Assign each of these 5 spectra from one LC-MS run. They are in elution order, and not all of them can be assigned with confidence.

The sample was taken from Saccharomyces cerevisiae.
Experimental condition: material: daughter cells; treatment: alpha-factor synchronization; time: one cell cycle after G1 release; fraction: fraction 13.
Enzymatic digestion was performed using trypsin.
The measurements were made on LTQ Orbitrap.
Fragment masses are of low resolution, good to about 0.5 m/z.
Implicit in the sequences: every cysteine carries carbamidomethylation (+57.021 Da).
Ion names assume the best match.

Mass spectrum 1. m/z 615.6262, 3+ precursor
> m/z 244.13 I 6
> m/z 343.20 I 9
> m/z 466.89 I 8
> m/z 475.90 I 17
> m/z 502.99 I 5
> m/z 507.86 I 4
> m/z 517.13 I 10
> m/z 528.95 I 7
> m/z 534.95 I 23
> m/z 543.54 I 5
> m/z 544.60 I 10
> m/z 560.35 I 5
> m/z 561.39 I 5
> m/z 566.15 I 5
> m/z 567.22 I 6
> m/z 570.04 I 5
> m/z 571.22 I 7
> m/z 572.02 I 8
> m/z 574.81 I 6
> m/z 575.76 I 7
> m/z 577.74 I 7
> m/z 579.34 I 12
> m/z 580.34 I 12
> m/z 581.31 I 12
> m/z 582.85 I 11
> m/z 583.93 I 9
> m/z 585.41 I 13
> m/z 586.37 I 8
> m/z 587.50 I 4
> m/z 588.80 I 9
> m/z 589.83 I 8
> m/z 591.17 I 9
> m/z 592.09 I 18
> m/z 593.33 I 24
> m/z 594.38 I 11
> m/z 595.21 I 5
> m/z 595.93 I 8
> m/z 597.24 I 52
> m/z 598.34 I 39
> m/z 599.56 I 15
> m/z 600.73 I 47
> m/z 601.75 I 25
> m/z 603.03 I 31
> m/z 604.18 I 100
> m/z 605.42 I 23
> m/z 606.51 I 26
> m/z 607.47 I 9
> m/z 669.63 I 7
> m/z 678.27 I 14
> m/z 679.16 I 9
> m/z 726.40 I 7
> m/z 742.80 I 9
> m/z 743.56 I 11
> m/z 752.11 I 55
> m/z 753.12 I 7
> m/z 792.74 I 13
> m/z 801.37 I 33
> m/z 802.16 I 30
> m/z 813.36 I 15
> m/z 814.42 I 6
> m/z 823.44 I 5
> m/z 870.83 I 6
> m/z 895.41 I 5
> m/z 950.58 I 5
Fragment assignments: 597.24 [y5], 726.40 [y6 +E], 813.36 [y7 +S], 950.58 [y8 +H], 475.90 [y8^2], 544.60 [y9^2 +H], 678.27 [y11^2 +HM], 752.11 [y12^2 +F], 801.37 [y13^2 +V], 244.13 [b2 +NE], 343.20 [b3 +V], 895.41 [b7], 517.13 [b8^2 +H], 560.35 [b9^2 +S], 579.34 [y5-H2O], 466.89 [y8-H2O^2], 814.42 [y7 M+1]
Sequence: NEVFHMHHSETAMLR[+6.0201] - firm

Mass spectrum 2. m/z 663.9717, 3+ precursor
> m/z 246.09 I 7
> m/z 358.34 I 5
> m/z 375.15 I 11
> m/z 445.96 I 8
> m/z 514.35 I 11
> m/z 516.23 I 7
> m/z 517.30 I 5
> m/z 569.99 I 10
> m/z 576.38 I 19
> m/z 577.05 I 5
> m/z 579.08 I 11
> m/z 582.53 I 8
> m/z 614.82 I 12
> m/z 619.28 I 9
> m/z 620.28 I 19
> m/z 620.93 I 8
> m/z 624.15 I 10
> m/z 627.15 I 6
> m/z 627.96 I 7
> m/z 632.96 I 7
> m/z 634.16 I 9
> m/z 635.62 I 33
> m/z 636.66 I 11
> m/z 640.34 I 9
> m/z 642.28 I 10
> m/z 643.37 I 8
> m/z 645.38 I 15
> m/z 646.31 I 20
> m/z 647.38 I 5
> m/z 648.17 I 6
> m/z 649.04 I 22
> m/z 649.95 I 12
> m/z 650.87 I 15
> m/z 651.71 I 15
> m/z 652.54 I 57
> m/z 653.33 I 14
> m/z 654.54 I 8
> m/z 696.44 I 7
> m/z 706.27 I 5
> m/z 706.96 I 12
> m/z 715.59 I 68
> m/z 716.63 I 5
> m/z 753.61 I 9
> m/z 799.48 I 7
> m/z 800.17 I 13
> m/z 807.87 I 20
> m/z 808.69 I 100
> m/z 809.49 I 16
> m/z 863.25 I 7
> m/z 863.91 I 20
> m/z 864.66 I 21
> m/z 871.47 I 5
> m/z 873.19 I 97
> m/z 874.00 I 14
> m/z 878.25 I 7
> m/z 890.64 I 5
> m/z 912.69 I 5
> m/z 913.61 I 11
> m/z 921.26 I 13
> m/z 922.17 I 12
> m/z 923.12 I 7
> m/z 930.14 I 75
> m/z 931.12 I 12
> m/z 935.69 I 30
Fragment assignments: 696.44 [y7], 753.61 [y8 +G], 890.64 [y9 +H], 445.96 [y9^2], 514.35 [y10^2 +H], 579.08 [y11^2 +E], 635.62 [y12^2 +I], 715.59 [y13^2 +C], 808.69 [y14^2 +W], 873.19 [y15^2 +E], 930.14 [y16^2 +N], 246.09 [b2 +MN], 375.15 [b3 +E], 619.28 [b9^2], 799.48 [y14-H2O^2], 582.53 [y6 or y15^3]
Sequence: MNEWCIEHHGNSGLTAK[+6.0201] - firm

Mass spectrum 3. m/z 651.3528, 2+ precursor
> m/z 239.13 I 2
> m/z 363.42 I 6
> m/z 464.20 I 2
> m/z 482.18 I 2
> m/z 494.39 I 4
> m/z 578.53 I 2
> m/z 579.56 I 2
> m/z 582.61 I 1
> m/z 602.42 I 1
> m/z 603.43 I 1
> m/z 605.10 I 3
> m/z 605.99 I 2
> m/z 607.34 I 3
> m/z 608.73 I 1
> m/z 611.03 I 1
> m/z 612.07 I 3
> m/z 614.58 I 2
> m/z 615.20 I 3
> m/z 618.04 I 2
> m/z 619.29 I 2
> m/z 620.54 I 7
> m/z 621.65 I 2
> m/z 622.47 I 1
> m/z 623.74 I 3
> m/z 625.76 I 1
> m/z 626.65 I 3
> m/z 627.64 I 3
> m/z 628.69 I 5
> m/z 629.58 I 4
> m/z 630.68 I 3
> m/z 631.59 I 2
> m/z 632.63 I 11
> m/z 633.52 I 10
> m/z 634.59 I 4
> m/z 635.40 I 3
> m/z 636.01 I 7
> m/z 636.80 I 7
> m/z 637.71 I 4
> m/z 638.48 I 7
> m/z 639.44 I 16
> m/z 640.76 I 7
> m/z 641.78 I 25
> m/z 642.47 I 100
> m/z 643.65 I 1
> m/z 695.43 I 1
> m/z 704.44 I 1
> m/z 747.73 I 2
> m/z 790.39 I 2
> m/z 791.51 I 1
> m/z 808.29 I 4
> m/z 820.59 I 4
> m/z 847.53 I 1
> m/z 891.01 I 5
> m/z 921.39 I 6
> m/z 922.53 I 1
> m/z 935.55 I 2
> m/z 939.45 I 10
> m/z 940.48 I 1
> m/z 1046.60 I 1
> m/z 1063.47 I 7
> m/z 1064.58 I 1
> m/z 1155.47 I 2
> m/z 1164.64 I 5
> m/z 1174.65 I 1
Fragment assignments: 363.42 [y3 +PLK[+6.0201]], 494.39 [y4 +M], 607.34 [y5 +I], 820.59 [y7 +NV], 935.55 [y8 +D], 1063.47 [y9 +Q], 1164.64 [y10 +T], 239.13 [b2 +HT], 482.18 [b4 +QD], 808.29 [b7 +NVI], 939.45 [b8 +M], 790.39 [b7-H2O], 921.39 [b8-H2O], 642.47 [precursor-H2O^2], 940.48 [b8 M+1], 1064.58 [y9 M+1]
Sequence: HTQDNVIMPLK[+6.0201] - firm

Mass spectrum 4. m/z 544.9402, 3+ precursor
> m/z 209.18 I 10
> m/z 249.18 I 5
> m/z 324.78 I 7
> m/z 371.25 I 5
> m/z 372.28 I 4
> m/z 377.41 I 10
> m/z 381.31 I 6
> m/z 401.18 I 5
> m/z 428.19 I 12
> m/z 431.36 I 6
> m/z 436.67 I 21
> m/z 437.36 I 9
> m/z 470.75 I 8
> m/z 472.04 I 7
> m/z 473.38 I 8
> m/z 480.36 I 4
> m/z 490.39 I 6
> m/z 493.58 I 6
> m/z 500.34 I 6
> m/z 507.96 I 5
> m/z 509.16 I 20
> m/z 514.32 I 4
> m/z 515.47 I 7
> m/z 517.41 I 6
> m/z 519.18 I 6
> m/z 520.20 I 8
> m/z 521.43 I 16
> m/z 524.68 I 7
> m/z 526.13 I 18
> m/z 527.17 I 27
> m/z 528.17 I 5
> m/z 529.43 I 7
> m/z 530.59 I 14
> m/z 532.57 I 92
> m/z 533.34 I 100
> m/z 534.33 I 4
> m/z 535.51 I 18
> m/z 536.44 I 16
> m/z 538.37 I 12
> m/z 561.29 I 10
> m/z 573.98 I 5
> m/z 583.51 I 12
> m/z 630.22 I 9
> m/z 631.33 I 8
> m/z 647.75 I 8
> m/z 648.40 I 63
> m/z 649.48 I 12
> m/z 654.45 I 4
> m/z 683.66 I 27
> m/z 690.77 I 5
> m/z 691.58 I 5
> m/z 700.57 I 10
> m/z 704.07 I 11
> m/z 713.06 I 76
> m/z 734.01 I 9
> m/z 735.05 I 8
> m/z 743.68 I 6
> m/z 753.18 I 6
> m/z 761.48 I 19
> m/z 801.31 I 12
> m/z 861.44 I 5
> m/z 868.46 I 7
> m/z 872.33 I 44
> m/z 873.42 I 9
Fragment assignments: 490.39 [y4], 561.29 [y5 +A], 648.40 [y6 +S], 761.48 [y7 +I], 381.31 [y7^2], 538.37 [y10^2 +ENA], 573.98 [y11^2 +A], 713.06 [y13^2 +YD], 521.43 [y14^3 +H], 209.18 [b2 +AH], 801.31 [b7], 401.18 [b7^2], 872.33 [b8 +A], 436.67 [b8^2], 704.07 [y13-H2O^2], 649.48 [y6 M+1], 873.42 [b8 M+1]
Sequence: AHYDAENAISALHSK[+6.0201] - firm

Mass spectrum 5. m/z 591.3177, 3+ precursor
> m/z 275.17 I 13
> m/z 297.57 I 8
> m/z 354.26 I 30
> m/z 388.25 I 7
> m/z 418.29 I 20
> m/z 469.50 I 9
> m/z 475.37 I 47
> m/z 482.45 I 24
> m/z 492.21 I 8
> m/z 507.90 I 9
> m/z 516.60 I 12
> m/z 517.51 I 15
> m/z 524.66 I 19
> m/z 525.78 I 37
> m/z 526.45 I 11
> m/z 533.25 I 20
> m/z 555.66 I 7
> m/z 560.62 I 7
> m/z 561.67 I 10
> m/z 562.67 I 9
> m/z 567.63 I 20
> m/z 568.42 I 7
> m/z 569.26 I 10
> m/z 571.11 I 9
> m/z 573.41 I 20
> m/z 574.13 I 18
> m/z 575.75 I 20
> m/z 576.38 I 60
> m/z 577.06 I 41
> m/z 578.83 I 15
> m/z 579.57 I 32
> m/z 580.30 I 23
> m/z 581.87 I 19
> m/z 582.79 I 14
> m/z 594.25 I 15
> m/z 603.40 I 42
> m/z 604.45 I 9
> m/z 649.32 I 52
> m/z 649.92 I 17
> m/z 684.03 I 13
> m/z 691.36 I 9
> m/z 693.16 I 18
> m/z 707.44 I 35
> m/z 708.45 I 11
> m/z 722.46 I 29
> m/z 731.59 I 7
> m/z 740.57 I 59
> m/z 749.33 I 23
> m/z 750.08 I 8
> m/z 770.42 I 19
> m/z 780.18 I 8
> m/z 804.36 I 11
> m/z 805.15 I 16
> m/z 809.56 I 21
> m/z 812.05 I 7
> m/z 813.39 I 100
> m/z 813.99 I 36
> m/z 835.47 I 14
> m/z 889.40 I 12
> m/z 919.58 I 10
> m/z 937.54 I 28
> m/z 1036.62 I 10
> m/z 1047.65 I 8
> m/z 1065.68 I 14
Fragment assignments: 722.46 [y6], 809.56 [y7 +S], 937.54 [y8 +Q], 469.50 [y8^2], 1065.68 [y9 +Q], 533.25 [y9^2], 594.25 [b5], 707.44 [b6 +I], 354.26 [b6^2], 835.47 [b7 +Q], 418.29 [b7^2], 482.45 [b8^2 +Q], 525.78 [b9^2 +S], 576.38 [b5-H2O], 708.45 [b6 M+1]
Sequence: HDVNQIQQSLQSIQK[+6.0201] - fair